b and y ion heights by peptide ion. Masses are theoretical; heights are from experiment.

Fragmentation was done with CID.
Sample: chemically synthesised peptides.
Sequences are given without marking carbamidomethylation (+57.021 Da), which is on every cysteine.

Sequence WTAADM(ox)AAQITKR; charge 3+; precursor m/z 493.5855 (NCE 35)
175.119 50 y1
259.176 20 y4 2+
288.134 170 b2
323.206 100 y5 2+
359.171 60 b3
394.243 70 y7 2+
404.262 70 y3
430.208 20 b4
467.761 170 y8 2+
517.346 50 y4
525.274 100 y9 2+
545.235 30 b5
560.793 200 y10 2+
596.311 999 y11 2+
645.404 70 y5
646.835 519 y12 2+
652.819 30 b12 2+
716.441 20 y6
763.308 20 b7
834.345 50 b8

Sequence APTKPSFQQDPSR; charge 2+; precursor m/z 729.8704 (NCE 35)
270.145 50 b3
359.204 470 y3
398.240 90 b4
474.231 20 y4
531.254 40 y9 2+
595.302 160 y10 2+
602.289 30 y5
645.826 100 y11 2+
694.352 90 y12 2+
857.452 10 b8
877.416 20 y7
964.448 40 y8
985.510 20 b9
1061.501 999 y9
1100.537 440 b10
1189.596 40 y10
1290.644 30 y11

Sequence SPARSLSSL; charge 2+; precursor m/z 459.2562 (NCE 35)
132.102 42 y1
185.092 74 b2
219.134 431 y2
256.129 32 b3
306.166 379 y3
331.695 21 y6 2+
350.193 63 b7 2+
367.214 63 y7 2+
393.709 368 b8 2+
412.230 147 b4
415.740 337 y8 2+
419.250 21 y4
499.262 63 b5
506.282 53 y5
612.346 999 b6
662.383 74 y6
699.378 715 b7
733.420 200 y7
786.410 389 b8

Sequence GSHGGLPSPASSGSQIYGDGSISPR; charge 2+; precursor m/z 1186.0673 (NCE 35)
359.204 70 y3
396.163 80 b5
472.288 30 y4
509.247 480 b6
546.757 20 b13 2+
559.320 20 y5
606.299 30 b7
616.341 819 y6
640.318 20 y12 2+
654.302 70 b15 2+
693.331 150 b8
712.344 50 y14 2+
731.368 90 y7
755.860 40 y15 2+
788.390 340 y8
790.384 60 b9
791.379 70 y16 2+
792.376 60 b17 2+
820.887 40 b18 2+
839.905 100 y17 2+
861.421 120 b10
878.400 20 b19 2+
883.421 60 y18 2+
906.911 50 b20 2+
931.948 210 y19 2+
948.453 120 b11
950.427 50 b21 2+
951.453 440 y9
988.490 40 y20 2+
1006.969 200 b22 2+
1017.000 90 y21 2+
1035.485 280 b12
1045.511 310 y22 2+
1050.485 100 b23 2+
1064.537 180 y10
1092.507 60 b13
1099.011 70 b24 2+
1114.041 999 y23 2+
1157.557 90 y24 2+
1179.539 20 b14
1279.628 80 y12
1307.597 110 b15
1336.649 230 y13
1420.682 180 b16
1423.681 140 y14
1510.713 180 y15
1581.750 40 y16
1583.745 160 b17
1640.766 40 b18
1678.803 400 y17
1755.793 360 b19
1765.835 80 y18
1812.815 40 b20
1862.888 859 y19
1899.847 30 b21
1975.972 20 y20

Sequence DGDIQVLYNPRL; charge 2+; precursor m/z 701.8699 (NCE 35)
288.203 40 y2
385.256 230 y3
401.167 40 b4
499.299 370 y4
501.790 40 y8 2+
529.225 80 b5
558.332 60 y9 2+
615.846 40 y10 2+
628.294 220 b6
636.323 999 b11 2+
644.356 140 y11 2+
662.362 290 y5
741.378 160 b7
775.446 240 y6
874.515 140 y7
904.441 230 b8
1002.573 140 y8
1018.484 150 b9
1115.657 10 y9

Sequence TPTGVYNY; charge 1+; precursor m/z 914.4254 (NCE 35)
357.177 242 b4
456.245 983 b5
459.187 177 y3
615.277 32 y5
619.309 967 b6
716.325 999 y6
733.352 709 b7
813.378 306 y7

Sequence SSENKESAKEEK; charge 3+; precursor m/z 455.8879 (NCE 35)
147.113 131 y1
175.071 210 b2
267.150 79 y4 2+
276.155 315 y2
346.185 605 y6 2+
381.667 79 b7 2+
405.198 53 y3
417.185 657 b8 2+
418.157 53 b4
481.233 105 b9 2+
531.775 657 y9 2+
533.293 210 y4
546.252 999 b5
596.296 999 y10 2+
604.330 105 y5
610.276 394 b11 2+
639.812 394 y11 2+
675.294 237 b6
691.362 79 y6
833.364 105 b8

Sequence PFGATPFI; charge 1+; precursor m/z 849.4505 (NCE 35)
245.128 63 b2
279.170 51 y2
302.150 177 b3
373.187 177 b4
376.223 392 y3
474.235 999 b5
477.271 303 y4
548.308 25 y5
571.287 89 b6
605.329 63 y6
718.356 316 b7
752.398 38 y7

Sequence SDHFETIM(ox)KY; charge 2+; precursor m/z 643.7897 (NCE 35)
310.176 240 y2
340.125 186 b3
415.688 27 b7 2+
457.212 186 y3
487.194 173 b4
489.205 27 b8 2+
542.760 999 y8 2+
553.253 200 b9 2+
570.296 93 y4
600.274 67 y9 2+
616.236 293 b5
671.343 200 y5
717.284 120 b6
800.386 293 y6
830.368 253 b7
947.454 360 y7
977.403 746 b8
1084.513 27 y8
1105.498 53 b9

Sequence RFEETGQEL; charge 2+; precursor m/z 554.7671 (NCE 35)
261.145 80 y2
304.177 10 b2
360.669 10 b6 2+
389.203 20 y3
424.698 70 b7 2+
433.219 70 b3
446.225 70 y4
489.220 999 b8 2+
547.272 110 y5
562.262 100 b4
663.310 140 b5
676.315 30 y6
720.331 50 b6
805.357 10 y7
848.390 350 b7
977.432 190 b8

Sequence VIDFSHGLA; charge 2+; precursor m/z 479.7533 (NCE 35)
213.160 270 b2
260.160 10 y3
328.187 70 b3
378.687 20 b7 2+
397.219 20 y4
430.219 20 y8 2+
435.229 629 b8 2+
631.320 100 y6
699.346 20 b6
746.347 999 y7
756.367 60 b7
859.431 40 y8
869.452 150 b8

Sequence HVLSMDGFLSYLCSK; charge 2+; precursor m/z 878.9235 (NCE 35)
350.219 60 b3
394.175 100 y3
437.251 50 b4
507.260 80 y4
568.291 40 b5
660.802 20 y11 2+
670.323 130 y5
682.339 30 b12 2+
683.318 310 b6
704.318 20 y12 2+
740.340 40 b7
757.355 340 y6
760.860 10 y13 2+
762.355 10 b13 2+
805.871 20 b14 2+
810.394 40 y14 2+
870.439 420 y7
887.408 80 b8
1000.492 210 b9
1017.507 60 y8
1074.529 500 y9
1087.524 90 b10
1189.556 300 y10
1250.587 70 b11
1320.596 140 y11
1363.672 140 b12
1407.628 370 y12
1520.712 999 y13
1523.702 60 b13
1610.734 30 b14
1619.781 60 y14

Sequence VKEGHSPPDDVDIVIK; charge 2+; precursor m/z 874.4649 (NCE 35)
260.197 40 y2
357.213 30 b3
359.265 50 y3
414.235 20 b4
416.719 10 b8 2+
458.753 20 y8 2+
472.349 160 y4
474.233 10 b9 2+
551.294 160 b5
555.806 30 y10 2+
581.280 50 b11 2+
587.376 40 y5
599.322 40 y11 2+
638.326 549 b6
638.794 170 b12 2+
667.851 50 y12 2+
686.445 240 y6
695.336 200 b13 2+
696.362 120 y13 2+
735.378 120 b7
744.870 480 b14 2+
760.883 100 y14 2+
801.472 559 y7
824.931 100 y15 2+
832.431 70 b8
916.499 20 y8
947.458 120 b9
1013.551 80 y9
1062.485 150 b10
1110.604 999 y10
1161.553 30 b11
1197.636 260 y11
1276.580 230 b12
1334.695 40 y12
1389.664 100 b13
1391.717 60 y13
1488.733 170 b14
1520.759 20 y14
1601.817 40 b15

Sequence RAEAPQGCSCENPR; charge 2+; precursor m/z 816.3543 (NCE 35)
272.172 136 y2
357.188 363 b3
386.215 908 y3
428.225 272 b4
515.257 91 y4
525.278 91 b5
602.745 45 y10 2+
638.264 91 y11 2+
653.337 454 b6
675.288 91 y5
702.785 318 y12 2+
729.298 272 b13 2+
738.304 45 y13 2+
762.320 999 y6
870.389 318 b8
922.351 91 y7
957.421 182 b9
979.372 227 y8
1107.431 91 y9
1204.483 681 y10
1246.494 863 b11
1275.521 908 y11
1360.537 818 b12
1404.563 45 y12
1475.600 545 y13